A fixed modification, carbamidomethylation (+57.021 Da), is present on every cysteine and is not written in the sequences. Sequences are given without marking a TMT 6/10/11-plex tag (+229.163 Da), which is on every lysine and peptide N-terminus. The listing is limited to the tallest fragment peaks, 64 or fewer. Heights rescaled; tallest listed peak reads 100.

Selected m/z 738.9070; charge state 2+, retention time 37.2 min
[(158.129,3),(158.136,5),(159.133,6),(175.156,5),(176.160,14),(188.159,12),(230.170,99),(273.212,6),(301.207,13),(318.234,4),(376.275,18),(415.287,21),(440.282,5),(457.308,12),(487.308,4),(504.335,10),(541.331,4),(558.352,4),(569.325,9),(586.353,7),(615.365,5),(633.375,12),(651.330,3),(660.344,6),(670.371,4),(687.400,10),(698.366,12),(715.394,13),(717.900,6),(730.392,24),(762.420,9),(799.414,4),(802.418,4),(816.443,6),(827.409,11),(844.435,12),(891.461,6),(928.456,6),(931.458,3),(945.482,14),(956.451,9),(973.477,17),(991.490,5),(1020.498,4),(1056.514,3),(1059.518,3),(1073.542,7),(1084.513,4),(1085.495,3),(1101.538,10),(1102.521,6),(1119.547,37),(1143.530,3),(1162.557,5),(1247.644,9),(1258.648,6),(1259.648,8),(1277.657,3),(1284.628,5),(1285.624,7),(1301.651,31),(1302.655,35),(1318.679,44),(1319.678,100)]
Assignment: AREEEEQK
ID confidence: high, 99%
Molecular formula: C56[13C]8H107N15[15N]2O22 | Precursor error: +0.6 ppm | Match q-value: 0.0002 | Protein's organism: Homo sapiens
Peak assignments:
376.275 y1
504.335 y2
633.375 y3
762.420 y4
891.461 y5
1020.498 y6
301.207 b1
457.308 b2
586.353 b3
715.394 b4
844.435 b5
973.477 b6
1101.538 b7
487.308 y2-NH3
615.365 y3-H2O
440.282 b2-NH3
569.325 b3-NH3
698.366 b4-NH3
827.409 b5-NH3
956.451 b6-NH3
1084.513 b7-NH3
273.212 a1
558.352 a3
687.400 a4
816.443 a5
945.482 a6
1073.542 a7
730.392 p-NH3^2
230.170 cleaved tag

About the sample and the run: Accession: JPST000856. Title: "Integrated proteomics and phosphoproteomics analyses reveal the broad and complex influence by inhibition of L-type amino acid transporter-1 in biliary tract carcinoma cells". The origin of the sample is Homo sapiens. The proteins were cleaved with trypsin. The mass spectrometer was Q Exactive.